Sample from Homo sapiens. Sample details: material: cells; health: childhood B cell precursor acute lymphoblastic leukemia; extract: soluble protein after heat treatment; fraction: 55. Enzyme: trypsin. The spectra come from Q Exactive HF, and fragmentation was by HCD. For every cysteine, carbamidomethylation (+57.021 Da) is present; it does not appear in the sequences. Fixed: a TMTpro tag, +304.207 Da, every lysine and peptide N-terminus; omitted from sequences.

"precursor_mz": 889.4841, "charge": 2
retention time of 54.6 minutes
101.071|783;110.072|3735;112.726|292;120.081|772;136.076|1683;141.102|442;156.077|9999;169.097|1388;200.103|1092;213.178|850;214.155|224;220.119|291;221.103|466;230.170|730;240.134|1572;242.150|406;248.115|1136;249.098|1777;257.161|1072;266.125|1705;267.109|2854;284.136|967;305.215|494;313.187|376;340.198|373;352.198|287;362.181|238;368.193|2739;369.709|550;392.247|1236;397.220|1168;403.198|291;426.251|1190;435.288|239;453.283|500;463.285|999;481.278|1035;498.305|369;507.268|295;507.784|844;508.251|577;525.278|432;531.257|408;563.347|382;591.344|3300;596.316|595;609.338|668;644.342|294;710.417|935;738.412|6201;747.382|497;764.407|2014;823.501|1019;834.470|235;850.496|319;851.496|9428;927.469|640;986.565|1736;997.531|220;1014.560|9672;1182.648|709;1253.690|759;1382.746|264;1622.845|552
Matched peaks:
- 156.077: y1
- 284.136: y2
- 397.220: y3
- 525.278: y4
- 596.316: y5
- 764.407: y7
- 927.469: y8
- 392.247: b1
- 463.285: b2
- 591.344: b3
- 738.412: b4
- 851.496: b5
- 1014.560: b6
- 1182.648: b8
- 1253.690: b9
- 266.125: y2-H2O
- 267.109: y2-NH3
- 507.268: y4-H2O
- 508.251: y4-NH3
- 747.382: y7-NH3
- 834.470: b5-NH3
- 997.531: b6-NH3
- 435.288: a2
- 563.347: a3
- 710.417: a4
- 823.501: a5
- 986.565: a6
- 141.102: internal-PA-CO
- 169.097: internal-PA
- 200.103: internal-AQ
- 214.155: internal-QL-CO
- 240.134: internal-PAA
- 242.150: internal-QL
- 313.187: internal-AQL
- 368.193: internal-PAAQ
- 403.198: internal-YPAA
- 481.278: internal-PAAQL
- 609.338: internal-PAAQLQ
- 101.071: immonium Q
- 110.072: immonium H
- 120.081: immonium F
- 136.076: immonium Y
- 305.215: intact tag
Suggested sequence: SAQFLYPAAQLQH
Confidence: 99%
Molecular formula: C76[13C]7H125N19[15N]2O22
Theoretical neutral mass: 1776.9484 Da
Cleavage: one end was not made by the enzyme
Residues whose order the peaks leave open: P7-A8